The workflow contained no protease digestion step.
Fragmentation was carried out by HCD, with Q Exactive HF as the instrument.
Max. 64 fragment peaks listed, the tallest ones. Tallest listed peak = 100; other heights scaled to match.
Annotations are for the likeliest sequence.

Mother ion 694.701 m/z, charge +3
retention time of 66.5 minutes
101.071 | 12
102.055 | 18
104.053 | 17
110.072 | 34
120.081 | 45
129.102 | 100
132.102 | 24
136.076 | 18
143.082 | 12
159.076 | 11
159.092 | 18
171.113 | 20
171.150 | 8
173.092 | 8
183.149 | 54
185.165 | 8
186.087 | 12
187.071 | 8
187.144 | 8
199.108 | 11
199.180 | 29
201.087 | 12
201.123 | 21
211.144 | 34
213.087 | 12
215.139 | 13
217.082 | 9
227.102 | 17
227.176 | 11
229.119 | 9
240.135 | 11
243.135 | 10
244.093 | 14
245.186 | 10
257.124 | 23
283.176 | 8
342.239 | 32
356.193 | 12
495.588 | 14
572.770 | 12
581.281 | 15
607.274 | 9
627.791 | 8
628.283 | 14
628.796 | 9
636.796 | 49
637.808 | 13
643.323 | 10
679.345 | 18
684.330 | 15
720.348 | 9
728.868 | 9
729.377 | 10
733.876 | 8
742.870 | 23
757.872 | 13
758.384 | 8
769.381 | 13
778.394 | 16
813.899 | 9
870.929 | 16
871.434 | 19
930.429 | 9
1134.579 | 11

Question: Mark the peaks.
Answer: 132.102: y1, 245.186: y2, 342.239: y3, 199.108: b2, 643.323: b6, 572.770: b11²⁺, 636.796: b12²⁺, 742.870: b14²⁺, 778.394: b15²⁺, 870.929: b17²⁺, 227.176: y2-H2O, 627.791: b12-H2O²⁺, 628.283: b12-NH3²⁺, 684.330: b13-H2O²⁺, 733.876: b14-H2O²⁺, 171.113: a2, 257.124: internal AAN, 283.176: internal PGK, 356.193: internal VAAN, 101.071: immonium Q, 102.055: immonium E, 104.053: immonium M, 871.434: b17²⁺+i

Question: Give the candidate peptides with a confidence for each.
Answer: TPGKMQGSLEDQIVAANPLL
Estimated confidence: 99%
Not ruled out: nothing close

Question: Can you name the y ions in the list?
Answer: y1, y2 and y3.

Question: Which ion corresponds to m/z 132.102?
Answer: m/z 132.102 is y1: the last residue (L), charge 1+.

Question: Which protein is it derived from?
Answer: Fast skeletal muscle myosin heavy chain isoform 1 (G0YU48), residues 210 to 229; number of other genes with the same peptide: 3.